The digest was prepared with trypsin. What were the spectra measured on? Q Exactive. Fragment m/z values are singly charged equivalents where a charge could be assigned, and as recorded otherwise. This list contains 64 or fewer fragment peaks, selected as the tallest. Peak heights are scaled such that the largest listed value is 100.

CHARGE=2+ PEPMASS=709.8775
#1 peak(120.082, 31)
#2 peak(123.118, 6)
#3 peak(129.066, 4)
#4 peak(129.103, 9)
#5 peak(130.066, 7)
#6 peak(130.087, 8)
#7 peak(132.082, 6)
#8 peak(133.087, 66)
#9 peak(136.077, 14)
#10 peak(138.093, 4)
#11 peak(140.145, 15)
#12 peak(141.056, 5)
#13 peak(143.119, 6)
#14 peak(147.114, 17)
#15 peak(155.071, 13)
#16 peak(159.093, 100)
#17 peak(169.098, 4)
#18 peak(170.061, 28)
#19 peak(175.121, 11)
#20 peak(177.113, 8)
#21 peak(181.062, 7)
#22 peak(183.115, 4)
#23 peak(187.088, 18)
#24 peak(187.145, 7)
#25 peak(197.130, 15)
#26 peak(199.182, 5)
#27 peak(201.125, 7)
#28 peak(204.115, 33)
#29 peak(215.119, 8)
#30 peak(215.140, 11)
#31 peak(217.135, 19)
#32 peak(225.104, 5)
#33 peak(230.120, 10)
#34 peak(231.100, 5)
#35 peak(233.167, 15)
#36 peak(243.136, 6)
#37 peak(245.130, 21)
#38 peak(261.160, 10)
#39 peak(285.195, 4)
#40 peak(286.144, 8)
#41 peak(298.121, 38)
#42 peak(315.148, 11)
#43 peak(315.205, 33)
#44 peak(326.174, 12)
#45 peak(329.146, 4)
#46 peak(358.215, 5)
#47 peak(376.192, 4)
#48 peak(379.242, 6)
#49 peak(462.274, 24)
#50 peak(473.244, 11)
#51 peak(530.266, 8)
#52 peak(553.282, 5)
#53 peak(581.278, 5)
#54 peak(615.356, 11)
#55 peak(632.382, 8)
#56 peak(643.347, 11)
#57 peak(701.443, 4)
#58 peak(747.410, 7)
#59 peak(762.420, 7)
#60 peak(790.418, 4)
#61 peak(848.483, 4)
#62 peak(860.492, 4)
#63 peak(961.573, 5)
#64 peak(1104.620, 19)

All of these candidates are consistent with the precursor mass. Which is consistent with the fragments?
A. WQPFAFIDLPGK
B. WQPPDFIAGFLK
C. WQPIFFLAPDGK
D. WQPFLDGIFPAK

(D)
Match counts for b and y ions: 4 for A, 3 for B, 4 for C and 8 for D.

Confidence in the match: almost certain, 99%
What each peak is: 120.08 -> imm. F; 129.10 -> y1-H2O; 130.09 -> y1-NH3; 147.11 -> y1; 159.09 -> imm. W; 201.13 -> y2-NH3; 286.14 -> int LDG; 298.12 -> b2-NH3; 315.15 -> b2; 315.21 -> y3; 358.22 -> int PFL; 376.19 -> int FLD; 462.27 -> y4; 473.24 -> int PFLD; 530.27 -> int PFLDG; 615.36 -> y6-NH3; 632.38 -> y6; 643.35 -> int PFLDGI; 747.41 -> y7; 860.49 -> y8; 1104.62 -> y10